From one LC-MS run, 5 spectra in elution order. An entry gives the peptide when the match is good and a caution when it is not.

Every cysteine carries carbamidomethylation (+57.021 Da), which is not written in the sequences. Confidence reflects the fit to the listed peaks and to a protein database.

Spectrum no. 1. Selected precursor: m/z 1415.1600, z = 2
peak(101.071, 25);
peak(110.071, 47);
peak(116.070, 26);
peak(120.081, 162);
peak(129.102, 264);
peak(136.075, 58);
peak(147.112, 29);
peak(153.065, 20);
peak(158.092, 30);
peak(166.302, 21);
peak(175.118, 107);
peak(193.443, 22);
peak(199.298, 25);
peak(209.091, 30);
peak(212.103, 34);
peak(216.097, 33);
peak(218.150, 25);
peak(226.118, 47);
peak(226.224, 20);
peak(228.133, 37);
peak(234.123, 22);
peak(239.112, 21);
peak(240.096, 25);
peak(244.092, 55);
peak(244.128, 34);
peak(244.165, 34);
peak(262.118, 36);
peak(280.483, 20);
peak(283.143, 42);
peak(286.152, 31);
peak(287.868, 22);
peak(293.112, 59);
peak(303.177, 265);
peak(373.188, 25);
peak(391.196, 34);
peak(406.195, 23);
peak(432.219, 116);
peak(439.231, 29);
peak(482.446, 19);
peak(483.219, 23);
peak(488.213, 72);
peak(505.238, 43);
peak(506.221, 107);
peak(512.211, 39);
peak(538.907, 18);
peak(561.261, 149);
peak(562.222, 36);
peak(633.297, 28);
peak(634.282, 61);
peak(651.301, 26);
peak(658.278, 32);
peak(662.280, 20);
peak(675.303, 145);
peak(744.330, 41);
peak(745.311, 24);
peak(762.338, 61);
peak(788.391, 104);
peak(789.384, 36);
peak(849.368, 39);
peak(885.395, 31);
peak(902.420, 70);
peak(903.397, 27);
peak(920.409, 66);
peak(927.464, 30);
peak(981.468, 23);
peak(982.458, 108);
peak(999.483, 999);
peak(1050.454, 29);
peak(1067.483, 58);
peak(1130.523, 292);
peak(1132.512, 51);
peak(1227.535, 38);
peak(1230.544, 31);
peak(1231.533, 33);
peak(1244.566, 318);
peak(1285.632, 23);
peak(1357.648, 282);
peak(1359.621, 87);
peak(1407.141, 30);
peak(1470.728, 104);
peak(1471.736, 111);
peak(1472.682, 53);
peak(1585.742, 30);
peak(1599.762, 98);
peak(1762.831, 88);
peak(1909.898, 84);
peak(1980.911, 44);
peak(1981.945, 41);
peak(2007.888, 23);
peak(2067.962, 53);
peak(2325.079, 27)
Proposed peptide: FN[+0.9840]KDQQSAFYEILNMPNLNEEQR
Assignment confidence: 0.60
Alternative assignments: FNKDQQ[+0.9840]SAFYEILNMPNLNEEQR, probability 0.15; FNKDQ[+0.9840]QSAFYEILNMPNLNEEQR, probability 0.15
Organism: Staphylococcus aureus | Precursor neutral mass: 2828.305 Da
Assigned peaks for the first candidate:
101.071 → imm(Q)
120.081 → imm(F)
136.075 → imm(Y)
158.092 → y1-NH3
175.118 → y1
212.103 → int. PN
216.097 → int. QS
228.133 → int. LN
244.092 → int. DQ
244.128 → int. N[+0.9840]K
286.152 → y2-NH3
293.112 → int. YE
303.177 → y2
373.188 → b3-H2O
391.196 → b3
406.195 → int. YEI
432.219 → y3
439.231 → int. PNLN
488.213 → b4-H2O
506.221 → b4
561.261 → y4
634.282 → b5
658.278 → y5-NH3
675.303 → y5
744.330 → b6-H2O
745.311 → b6-NH3
762.338 → b6
788.391 → y6
849.368 → b7
885.395 → y7-NH3
902.420 → y7
920.409 → b8
981.468 → y8-H2O
982.458 → y8-NH3
999.483 → y8
1050.454 → b9-NH3
1067.483 → b9
1130.523 → y9
1227.535 → y10-NH3
1230.544 → b10
1244.566 → y10
1357.648 → y11
1470.728 → y12
1471.736 → y12 isotope
1472.682 → b12
1585.742 → b13
1599.762 → y13
1762.831 → y14
1909.898 → y15
1980.911 → y16
2067.962 → y17

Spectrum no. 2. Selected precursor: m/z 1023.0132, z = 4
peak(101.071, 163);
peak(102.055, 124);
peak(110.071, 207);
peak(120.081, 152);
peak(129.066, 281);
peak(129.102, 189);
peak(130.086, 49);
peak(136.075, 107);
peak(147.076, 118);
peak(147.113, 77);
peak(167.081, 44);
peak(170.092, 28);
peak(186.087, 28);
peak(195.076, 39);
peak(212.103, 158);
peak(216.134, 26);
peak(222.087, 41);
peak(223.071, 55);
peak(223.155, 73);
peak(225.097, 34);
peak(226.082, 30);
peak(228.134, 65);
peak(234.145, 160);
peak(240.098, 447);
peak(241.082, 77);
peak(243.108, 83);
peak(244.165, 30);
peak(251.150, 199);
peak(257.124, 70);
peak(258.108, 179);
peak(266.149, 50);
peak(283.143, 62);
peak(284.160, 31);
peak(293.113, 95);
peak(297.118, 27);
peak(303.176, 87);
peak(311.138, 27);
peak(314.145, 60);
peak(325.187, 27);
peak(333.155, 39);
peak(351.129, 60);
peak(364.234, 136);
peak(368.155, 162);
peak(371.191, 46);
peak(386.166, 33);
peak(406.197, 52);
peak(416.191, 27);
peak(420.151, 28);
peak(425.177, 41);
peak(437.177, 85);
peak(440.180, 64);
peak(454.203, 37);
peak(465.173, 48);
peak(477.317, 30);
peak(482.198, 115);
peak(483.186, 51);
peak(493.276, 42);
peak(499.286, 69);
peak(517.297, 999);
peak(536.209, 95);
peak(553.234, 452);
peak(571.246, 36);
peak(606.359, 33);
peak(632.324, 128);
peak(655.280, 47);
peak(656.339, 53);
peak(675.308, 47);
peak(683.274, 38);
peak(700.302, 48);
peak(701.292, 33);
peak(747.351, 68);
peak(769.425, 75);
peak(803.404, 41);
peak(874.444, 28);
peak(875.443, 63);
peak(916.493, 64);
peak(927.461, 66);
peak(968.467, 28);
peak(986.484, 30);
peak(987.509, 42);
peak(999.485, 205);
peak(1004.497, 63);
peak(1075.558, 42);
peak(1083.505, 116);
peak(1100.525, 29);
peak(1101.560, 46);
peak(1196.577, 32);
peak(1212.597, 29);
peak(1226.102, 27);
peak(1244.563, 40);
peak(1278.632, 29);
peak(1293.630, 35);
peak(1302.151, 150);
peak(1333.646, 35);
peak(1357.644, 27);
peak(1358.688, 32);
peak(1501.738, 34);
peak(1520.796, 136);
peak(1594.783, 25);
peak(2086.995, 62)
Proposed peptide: EQQNAFYEILHLPNLTEEQRN[+0.9840]GFIQSLKDDPSVSK
Assignment confidence: 0.70
Alternative assignments: EQQNAFYEILHLPN[+0.9840]LTEEQRNGFIQSLKDDPSVSK, probability 0.10
Organism: Staphylococcus aureus | Precursor neutral mass: 4088.024 Da
Assigned peaks for the first candidate:
101.071 → imm(Q)
102.055 → a1
110.071 → imm(H)
120.081 → imm(F)
129.102 → y1-H2O
130.086 → y1-NH3
136.075 → imm(Y)
147.113 → y1
186.087 → int. NA
212.103 → int. PN
216.134 → y2-H2O
223.155 → int. LH-CO
228.134 → int. NL
234.145 → y2
240.098 → b2-H2O
241.082 → b2-NH3
243.108 → int. QN
251.150 → int. LH
257.124 → int. QQ
258.108 → b2
266.149 → int. PSV-H2O
283.143 → int. FY-CO
284.160 → int. PSV
293.113 → int. YE
311.138 → int. FY
314.145 → int. QNA
325.187 → int. LPN
333.155 → int. NAF
364.234 → int. ILH
368.155 → b3-H2O
371.191 → int. PSVS
386.166 → b3
406.197 → int. YEI
440.180 → int. FYE
477.317 → int. ILHL
482.198 → b4-H2O
483.186 → b4-NH3
493.276 → int. EILH
499.286 → y5-H2O
517.297 → y5
553.234 → b5-H2O
571.246 → b5
632.324 → y6
700.302 → b6-H2O
701.292 → b6-NH3
747.351 → y7
875.443 → y8
1075.558 → y10
1293.630 → y23-NH3++
1302.151 → y23++
1358.688 → y24++
1520.796 → y14

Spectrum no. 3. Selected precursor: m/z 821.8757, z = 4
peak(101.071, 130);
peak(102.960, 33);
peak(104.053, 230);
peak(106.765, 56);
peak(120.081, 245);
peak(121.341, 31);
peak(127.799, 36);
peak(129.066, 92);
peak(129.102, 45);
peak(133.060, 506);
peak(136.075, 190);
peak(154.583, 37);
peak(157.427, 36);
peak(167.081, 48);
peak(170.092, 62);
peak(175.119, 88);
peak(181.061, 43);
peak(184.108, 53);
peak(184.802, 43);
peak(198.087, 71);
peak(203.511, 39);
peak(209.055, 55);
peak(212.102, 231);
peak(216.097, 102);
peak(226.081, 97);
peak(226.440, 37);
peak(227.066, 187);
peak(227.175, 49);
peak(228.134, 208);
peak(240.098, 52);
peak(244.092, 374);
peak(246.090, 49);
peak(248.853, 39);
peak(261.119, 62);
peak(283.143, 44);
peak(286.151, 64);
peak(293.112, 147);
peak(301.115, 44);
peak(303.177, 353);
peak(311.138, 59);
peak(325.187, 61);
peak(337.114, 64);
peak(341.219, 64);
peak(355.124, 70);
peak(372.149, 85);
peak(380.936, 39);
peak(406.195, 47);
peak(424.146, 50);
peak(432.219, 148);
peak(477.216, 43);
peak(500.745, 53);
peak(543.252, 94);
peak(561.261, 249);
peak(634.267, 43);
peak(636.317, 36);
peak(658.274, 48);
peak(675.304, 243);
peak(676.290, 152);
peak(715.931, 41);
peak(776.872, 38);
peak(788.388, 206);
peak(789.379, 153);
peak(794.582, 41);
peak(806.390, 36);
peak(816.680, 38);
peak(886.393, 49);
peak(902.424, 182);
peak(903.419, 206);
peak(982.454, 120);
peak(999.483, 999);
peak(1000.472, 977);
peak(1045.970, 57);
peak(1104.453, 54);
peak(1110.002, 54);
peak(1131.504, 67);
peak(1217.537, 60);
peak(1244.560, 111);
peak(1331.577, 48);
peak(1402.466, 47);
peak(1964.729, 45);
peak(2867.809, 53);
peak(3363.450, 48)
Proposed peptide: ADNNFNKEQQNAFYEILNMPN[+0.9840]LNEEQR
Assignment confidence: 0.50
Alternative assignments: ADNNFNKEQQN[+0.9840]AFYEILNMPNLNEEQR, probability 0.10; ADNNFNKEQQNAFYEILNMPNLN[+0.9840]EEQR, probability 0.05; ADNNFN[+0.9840]KEQQNAFYEILNMPNLNEEQR, probability 0.05
Precursor neutral mass: 3283.474 Da
Assigned peaks for the first candidate:
101.071 → imm(Q)
104.053 → imm(M)
120.081 → imm(F)
136.075 → imm(Y)
175.119 → y1
286.151 → y2-NH3
301.115 → b3
303.177 → y2
341.219 → int. ILN
406.195 → int. YEI
432.219 → y3
543.252 → y4-H2O
561.261 → y4
658.274 → y5-NH3
675.304 → y5
788.388 → y6
886.393 → y7-NH3
903.419 → y7
982.454 → y8-H2O
1000.472 → y8
1131.504 → y9

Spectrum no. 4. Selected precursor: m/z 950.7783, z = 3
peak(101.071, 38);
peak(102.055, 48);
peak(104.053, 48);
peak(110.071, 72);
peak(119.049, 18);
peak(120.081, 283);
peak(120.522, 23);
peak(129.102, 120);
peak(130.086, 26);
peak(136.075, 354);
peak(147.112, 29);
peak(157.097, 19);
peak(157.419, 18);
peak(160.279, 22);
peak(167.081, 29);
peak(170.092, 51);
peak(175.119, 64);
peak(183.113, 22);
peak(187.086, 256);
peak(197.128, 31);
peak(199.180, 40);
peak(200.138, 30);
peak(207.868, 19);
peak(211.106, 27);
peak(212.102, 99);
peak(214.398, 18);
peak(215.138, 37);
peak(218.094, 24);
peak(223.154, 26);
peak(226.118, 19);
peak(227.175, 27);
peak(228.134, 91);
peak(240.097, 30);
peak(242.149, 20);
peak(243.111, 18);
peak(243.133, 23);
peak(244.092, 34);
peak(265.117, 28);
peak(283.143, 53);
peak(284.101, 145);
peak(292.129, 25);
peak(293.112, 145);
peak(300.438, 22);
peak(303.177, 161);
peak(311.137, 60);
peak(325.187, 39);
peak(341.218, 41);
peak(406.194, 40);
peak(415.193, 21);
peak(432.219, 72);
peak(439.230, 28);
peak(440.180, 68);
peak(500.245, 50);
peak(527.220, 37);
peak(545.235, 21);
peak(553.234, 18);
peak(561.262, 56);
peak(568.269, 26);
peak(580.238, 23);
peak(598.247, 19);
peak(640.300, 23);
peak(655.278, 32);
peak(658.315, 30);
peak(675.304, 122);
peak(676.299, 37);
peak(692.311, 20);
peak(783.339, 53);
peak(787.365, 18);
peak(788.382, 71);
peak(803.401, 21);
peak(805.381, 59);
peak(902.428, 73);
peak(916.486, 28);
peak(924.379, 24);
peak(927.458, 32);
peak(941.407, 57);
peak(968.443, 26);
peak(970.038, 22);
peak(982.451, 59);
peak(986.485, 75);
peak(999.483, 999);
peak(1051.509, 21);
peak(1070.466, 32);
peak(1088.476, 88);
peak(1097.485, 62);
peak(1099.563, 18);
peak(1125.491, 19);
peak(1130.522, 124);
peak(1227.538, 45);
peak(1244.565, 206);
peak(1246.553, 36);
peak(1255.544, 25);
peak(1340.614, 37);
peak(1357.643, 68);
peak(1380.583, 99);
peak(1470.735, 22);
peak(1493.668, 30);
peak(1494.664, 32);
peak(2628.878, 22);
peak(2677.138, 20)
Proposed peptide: FNKDQQSAFYEILNMPNLNEEQR, carrying a sodium ion in place of a proton (+21.982 Da) at an undetermined site
Assignment confidence: 0.90
Alternative assignments: none
Organism: Staphylococcus aureus | Precursor neutral mass: 2849.313 Da
Assigned peaks:
101.071 → imm(Q)
102.055 → imm(E)
104.053 → imm(M)
120.081 → imm(F)
136.075 → imm(Y)
175.119 → y1
199.180 → int. IL-CO
200.138 → int. LN-CO
212.102 → int. PN
215.138 → int. EI-CO
227.175 → int. IL
228.134 → int. LN
243.133 → int. EI
244.092 → int. NE
265.117 → int. YE-CO
283.143 → int. FY-CO
293.112 → int. YE
303.177 → y2
311.137 → int. FY
325.187 → int. PNL
341.218 → int. ILN
406.194 → int. YEI
415.193 → y3-NH3
432.219 → y3
439.230 → int. PNLN
440.180 → int. FYE
500.245 → y8++
527.220 → b4
561.262 → y4
568.269 → int. PNLNE
655.278 → b5
675.304 → y5
783.339 → b6
788.382 → y6
902.428 → y7
924.379 → b8-NH3
941.407 → b8
982.451 → y8-NH3
999.483 → y8
1070.466 → b9-H2O
1088.476 → b9
1130.522 → y9
1227.538 → y10-NH3
1244.565 → y10
1340.614 → y11-NH3
1357.643 → y11
1380.583 → b11
1470.735 → y12
1493.668 → b12
1494.664 → b12 isotope

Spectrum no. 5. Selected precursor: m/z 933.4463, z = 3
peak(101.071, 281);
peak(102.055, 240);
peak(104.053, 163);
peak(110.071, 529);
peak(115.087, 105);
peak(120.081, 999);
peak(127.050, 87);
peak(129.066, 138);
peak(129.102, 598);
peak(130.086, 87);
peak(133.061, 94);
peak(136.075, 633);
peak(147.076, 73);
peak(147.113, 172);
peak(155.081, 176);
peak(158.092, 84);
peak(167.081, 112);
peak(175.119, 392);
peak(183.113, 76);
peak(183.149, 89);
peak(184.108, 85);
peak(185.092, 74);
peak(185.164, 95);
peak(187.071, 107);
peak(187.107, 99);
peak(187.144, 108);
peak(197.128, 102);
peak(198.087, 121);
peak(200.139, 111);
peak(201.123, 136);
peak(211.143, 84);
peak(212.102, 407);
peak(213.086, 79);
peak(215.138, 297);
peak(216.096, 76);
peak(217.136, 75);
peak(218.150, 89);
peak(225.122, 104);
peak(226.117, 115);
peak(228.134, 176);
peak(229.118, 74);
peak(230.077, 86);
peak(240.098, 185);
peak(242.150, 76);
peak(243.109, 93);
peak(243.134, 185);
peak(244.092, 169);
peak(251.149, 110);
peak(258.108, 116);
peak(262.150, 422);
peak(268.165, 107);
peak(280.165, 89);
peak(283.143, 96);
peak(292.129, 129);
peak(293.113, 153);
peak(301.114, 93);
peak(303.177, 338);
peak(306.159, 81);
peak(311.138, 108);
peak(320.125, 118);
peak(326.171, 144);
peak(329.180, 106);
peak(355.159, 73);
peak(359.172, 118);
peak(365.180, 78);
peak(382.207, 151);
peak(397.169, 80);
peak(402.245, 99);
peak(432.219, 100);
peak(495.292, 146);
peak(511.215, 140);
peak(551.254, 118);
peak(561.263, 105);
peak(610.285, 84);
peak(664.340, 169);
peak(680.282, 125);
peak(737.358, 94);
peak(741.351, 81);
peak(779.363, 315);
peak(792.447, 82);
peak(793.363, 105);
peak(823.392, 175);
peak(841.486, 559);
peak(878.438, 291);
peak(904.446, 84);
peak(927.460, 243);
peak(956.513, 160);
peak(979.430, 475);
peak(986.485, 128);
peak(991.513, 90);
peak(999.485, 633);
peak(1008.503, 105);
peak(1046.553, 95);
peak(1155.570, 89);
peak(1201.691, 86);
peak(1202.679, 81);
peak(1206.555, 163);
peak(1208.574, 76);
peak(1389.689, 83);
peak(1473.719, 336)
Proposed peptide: QLGN[+0.9840]NVNVEVDAAPGLNLGEIMNEMR
Assignment confidence: 0.70
Alternative assignments: QLGNN[+0.9840]VNVEVDAAPGLNLGEIMNEMR, probability 0.15
Organism: Mus musculus | Precursor neutral mass: 2797.317 Da
Assigned peaks for the first candidate:
101.071 → a1
102.055 → imm(E)
104.053 → imm(M)
158.092 → y1-NH3
175.119 → y1
225.122 → b2-NH3
242.150 → b2
306.159 → y2
397.169 → b4-NH3
511.215 → b5-NH3
610.285 → b6-NH3
680.282 → y5
737.358 → y13++
741.351 → b7
793.363 → y6
823.392 → b8-NH3
979.430 → y8
1206.555 → y10
1473.719 → y13

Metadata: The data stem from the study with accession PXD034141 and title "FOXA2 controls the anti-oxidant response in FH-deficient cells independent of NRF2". Sample source (organism): Mus musculus. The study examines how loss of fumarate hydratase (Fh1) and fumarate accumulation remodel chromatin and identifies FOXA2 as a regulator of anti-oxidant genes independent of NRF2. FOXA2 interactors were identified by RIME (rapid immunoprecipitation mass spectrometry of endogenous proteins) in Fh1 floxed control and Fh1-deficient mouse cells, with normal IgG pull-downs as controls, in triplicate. Digest: trypsin. Fragmentation was carried out by HCD, with Q Exactive HF as the instrument.